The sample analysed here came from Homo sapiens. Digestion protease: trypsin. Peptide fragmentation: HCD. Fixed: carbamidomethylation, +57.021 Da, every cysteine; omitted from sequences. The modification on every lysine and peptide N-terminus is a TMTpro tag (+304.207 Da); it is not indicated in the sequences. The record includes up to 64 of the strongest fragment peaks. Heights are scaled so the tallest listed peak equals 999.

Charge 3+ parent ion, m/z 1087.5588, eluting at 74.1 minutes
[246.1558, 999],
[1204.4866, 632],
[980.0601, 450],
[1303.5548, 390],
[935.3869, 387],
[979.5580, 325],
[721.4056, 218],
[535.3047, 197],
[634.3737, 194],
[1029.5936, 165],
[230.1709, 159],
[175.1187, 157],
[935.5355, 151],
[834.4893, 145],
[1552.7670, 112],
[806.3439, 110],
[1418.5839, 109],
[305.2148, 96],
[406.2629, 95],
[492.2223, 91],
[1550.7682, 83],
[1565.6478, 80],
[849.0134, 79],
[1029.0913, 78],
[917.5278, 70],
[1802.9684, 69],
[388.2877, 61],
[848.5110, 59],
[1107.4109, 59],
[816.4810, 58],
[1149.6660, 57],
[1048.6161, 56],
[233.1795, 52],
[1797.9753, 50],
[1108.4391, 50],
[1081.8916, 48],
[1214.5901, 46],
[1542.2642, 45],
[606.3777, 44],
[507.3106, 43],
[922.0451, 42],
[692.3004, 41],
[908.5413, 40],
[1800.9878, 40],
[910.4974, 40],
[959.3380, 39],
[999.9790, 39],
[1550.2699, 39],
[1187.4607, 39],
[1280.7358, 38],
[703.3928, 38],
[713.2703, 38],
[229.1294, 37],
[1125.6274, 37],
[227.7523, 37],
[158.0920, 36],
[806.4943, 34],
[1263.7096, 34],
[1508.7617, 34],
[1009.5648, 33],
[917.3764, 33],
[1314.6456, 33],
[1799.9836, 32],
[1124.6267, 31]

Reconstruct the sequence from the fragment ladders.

Precursor m/z = 1087.5588, charge = 3+, neutral mass = 3259.655 Da.

The y series goes from the C-terminus, and its starting value is water plus a proton (19.018):
y1 175.1187: +156.1009 = R
y2 246.1558: +71.0371 = A
y4 492.2223: +246.0665 = possibly D + M (order not shown)
y6 692.3004: +200.0781 = possibly A + E (order not shown)
y7 806.3439: +114.0435 = N
y8 935.3869: +129.0430 = E
y(n) 1204.4866: +269.0997 = a stretch that the mass alone does not identify
y(n) 1303.5548: +99.0682 = V
y(n) 1418.5839: +115.0291 = D
y(n) 1565.6478: +147.0639 = F
Last y ion to whole peptide (MH+): 1695.01 = a stretch that the mass alone does not identify

b series, N-terminal end first, starting from the mass of a proton (1.007):
b1 406.2629: +405.2556 = T with the terminal +304.21
b2 535.3047: +129.0418 = E
b3 634.3737: +99.0690 = V
b4 721.4056: +87.0319 = S
b5 834.4893: +113.0837 = L/I
b6 935.5355: +101.0462 = T
b7 1048.6161: +113.0806 = L/I
b8 1149.6660: +101.0499 = T
b9 1263.7096: +114.0436 = N

Across the two ladders, b 1263.7096 to the complement of y 1565.6478: 432.31 = K(+304.21)

What the steps support is TEVSLTLTNKFDV[269.0997]EN[200.0781][246.0665]AR; they leave the rest open. Each L may be isoleucine.

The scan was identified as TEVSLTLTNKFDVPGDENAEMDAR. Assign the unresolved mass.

269.0997: PGD, 269.101 by calculation
200.0781: AE, 200.080 by calculation
246.0665: MD, 246.067 by calculation
Calculated mass 3259.653 Da; observed 3259.655 Da.

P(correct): 99%
What each peak is: {"246.16": "y2", "1204.49": "y11", "980.06": "b12^2+ M+1", "1303.55": "y12", "935.39": "y8", "979.56": "b12^2+", "721.41": "b4", "535.30": "b2", "634.37": "b3", "1029.59": "b13^2+ M+1", "175.12": "y1", "935.54": "b6", "834.49": "b5", "806.34": "y7", "1418.58": "y13", "305.21": "whole tag", "406.26": "b1", "492.22": "y4", "1565.65": "y14", "849.01": "b10^2+ M+1", "1029.09": "b13^2+", "917.53": "b6-H2O", "848.51": "b10^2+", "816.48": "b5-H2O", "1149.67": "b8", "1048.62": "b7", "606.38": "a3", "507.31": "a2", "922.05": "b11^2+", "692.30": "y6", "1187.46": "y11-NH3", "703.39": "b4-H2O", "229.13": "y2-NH3", "158.09": "y1-NH3", "806.49": "a5", "1263.71": "b9", "917.38": "y8-H2O"}